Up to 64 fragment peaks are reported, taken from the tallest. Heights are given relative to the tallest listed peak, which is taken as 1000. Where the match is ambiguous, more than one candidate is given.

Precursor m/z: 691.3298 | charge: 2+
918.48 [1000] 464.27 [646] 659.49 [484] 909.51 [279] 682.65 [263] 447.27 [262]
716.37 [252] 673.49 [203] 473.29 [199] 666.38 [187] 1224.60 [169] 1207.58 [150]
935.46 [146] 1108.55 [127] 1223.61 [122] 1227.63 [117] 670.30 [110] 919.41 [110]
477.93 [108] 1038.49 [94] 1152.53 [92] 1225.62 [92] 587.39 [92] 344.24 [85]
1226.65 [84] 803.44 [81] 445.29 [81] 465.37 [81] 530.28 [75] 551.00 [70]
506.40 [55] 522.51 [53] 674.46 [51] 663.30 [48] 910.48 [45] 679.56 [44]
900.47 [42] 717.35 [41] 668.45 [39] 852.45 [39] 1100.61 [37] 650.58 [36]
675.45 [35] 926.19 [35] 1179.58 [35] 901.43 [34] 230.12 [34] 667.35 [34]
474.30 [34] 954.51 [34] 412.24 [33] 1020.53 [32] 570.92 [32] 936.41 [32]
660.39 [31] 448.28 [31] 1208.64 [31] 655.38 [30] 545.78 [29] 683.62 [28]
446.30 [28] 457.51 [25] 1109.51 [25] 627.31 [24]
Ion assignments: b7 = 918.48, y3 = 464.27, y8 = 909.51, prec-H2O++ = 682.65, y3-NH3 = 447.27, b5 = 716.37, b2 = 473.29, y5 = 666.38, b9 = 1207.58, b8 = 1108.55, b7 iso1 = 919.41, y9 = 1038.49, b4 = 587.39, b1 = 344.24, b6 = 803.44, a2 = 445.29, y3 iso1 = 465.37, b3 = 530.28, y8 iso1 = 910.48, b7-H2O = 900.47, b5 iso1 = 717.35, y7 = 852.45, a9 = 1179.58, y5 iso1 = 667.35, b2 iso1 = 474.30, y9-H2O = 1020.53, y3-NH3 iso1 = 448.28, b9 iso1 = 1208.64, b8 iso1 = 1109.51
Best candidate: [TMT6plex]-NEGGESDW[Trp->Kynurenin]VR
ID confidence: 90%
Alternative assignments: none in contention
Monoisotopic mass: 1380.6473 Da | Explained intensity: 63% | Source protein: Titin (Ttn, A2ASS6)

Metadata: The sample under study is from Mus musculus. The digestion used trypsin. Setup: Orbitrap Fusion Lumos, CID. Low-resolution MS/MS; allow 0.5 m/z on fragment masses.